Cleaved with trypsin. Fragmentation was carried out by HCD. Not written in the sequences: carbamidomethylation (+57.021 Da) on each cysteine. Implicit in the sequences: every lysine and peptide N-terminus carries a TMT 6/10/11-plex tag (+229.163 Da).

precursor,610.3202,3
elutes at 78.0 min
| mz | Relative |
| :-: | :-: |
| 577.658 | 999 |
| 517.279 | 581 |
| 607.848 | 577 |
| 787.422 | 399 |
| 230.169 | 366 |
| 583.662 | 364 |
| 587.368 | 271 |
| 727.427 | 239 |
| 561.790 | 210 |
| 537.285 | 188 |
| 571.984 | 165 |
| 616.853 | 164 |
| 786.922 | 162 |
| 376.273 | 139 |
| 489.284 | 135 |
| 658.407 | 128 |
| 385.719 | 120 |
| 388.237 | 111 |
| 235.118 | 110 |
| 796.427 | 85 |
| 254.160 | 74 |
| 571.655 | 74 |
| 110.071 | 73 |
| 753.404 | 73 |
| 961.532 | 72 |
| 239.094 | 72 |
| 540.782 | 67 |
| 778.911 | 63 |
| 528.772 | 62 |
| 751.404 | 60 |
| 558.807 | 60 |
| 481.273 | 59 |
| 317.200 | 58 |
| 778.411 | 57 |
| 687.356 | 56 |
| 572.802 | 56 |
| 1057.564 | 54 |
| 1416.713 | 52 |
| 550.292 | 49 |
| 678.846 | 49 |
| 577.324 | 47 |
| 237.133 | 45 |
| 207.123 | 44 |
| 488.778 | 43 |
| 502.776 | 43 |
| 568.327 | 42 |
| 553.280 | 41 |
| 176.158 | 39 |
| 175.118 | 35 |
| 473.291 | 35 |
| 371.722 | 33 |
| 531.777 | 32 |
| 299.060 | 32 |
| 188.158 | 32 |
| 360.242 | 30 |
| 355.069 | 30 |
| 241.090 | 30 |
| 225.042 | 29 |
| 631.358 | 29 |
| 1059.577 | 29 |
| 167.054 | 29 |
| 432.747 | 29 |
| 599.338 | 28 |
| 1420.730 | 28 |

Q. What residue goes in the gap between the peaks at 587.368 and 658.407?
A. Gap of 71.039 observed, consistent with residue mass 71.037 for alanine (A).

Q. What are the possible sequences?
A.
1. SAEPRPHS(ph)APNK (prob. 99%)

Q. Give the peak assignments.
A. immonium H = 110.071 | internal PH-CO = 207.123 | cleaved tag = 230.169 | internal PH = 235.118 | internal PR = 254.160 | b1+ = 317.200 | a2+ = 360.242 | y1+ = 376.273 | b5++ = 385.719 | b2+ = 388.237 | y6-H3PO4++ = 432.747 | y2-NH3+ = 473.291 | y7-H3PO4++ = 481.273 | a3+ = 489.284 | b7++ = 502.776 | b3+ = 517.279 | b8-H3PO4++ = 537.285 | b9-H3PO4++ = 572.802 | parent-H3PO4+++ = 577.658 | y3+ = 587.368 | y9-H3PO4++ = 607.848 | y4+ = 658.407 | y5-H3PO4+ = 727.427 | b5-NH3+ = 753.404 | y7-H3PO4+ = 961.532

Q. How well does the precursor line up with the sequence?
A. From the calculated m/z, 610.3206, an error of -0.6 ppm follows.

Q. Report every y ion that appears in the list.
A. y1, y3 and y4.

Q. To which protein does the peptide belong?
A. Flagellar associated protein (CHLRE_16g654150v5, A0A2K3CT22), residues 135 to 146.